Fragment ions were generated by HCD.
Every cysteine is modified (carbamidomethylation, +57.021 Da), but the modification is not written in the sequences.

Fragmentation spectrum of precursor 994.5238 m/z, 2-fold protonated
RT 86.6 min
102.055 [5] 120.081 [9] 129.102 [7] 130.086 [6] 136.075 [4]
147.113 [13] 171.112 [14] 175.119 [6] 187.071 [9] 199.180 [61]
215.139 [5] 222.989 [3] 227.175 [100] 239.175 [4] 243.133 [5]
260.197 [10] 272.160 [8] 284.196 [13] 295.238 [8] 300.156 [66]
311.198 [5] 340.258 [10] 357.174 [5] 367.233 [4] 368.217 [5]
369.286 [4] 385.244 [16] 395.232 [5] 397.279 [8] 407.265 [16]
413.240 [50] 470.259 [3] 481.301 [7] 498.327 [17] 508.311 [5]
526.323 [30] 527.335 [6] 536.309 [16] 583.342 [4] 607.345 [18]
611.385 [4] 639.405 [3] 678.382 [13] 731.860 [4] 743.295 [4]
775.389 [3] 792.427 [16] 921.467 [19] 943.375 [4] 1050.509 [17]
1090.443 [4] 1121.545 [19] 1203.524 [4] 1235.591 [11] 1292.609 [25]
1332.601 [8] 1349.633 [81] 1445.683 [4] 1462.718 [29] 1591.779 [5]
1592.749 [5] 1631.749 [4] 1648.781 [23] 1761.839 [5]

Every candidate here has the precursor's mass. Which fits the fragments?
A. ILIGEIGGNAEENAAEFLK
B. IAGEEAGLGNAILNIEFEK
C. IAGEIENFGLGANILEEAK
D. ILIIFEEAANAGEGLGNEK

Candidate A, ILIGEIGGNAEENAAEFLK.

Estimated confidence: very high
Marked peaks: 227.18 b2, 1349.63 y13, 300.16 int IGE, 199.18 a2, 413.24 int LIGE, 526.32 b5, 1462.72 y14, 1292.61 y12, 1648.78 y16, 1121.55 y10, 921.47 y8, 607.35 y5, 498.33 a5, 1050.51 y9, 536.31 y4, 792.43 y7, 407.27 y3, 171.11 int IG, 147.11 y1, 678.38 y6, 284.20 int LIG, 1235.59 y11, 260.20 y2, 340.26 b3, 120.08 Imm-F, 187.07 int GE, 397.28 b4, 1332.60 y13-NH3, 129.10 y1-H2O, 130.09 y1-NH3, 215.14 int EI-CO, 102.06 Imm-E, 357.17 int GEIG, 508.31 b5-H2O, 243.13 int EI, 731.86 y14++, 1631.75 y16-NH3, 1445.68 y14-NH3, 369.29 a4, 639.41 b6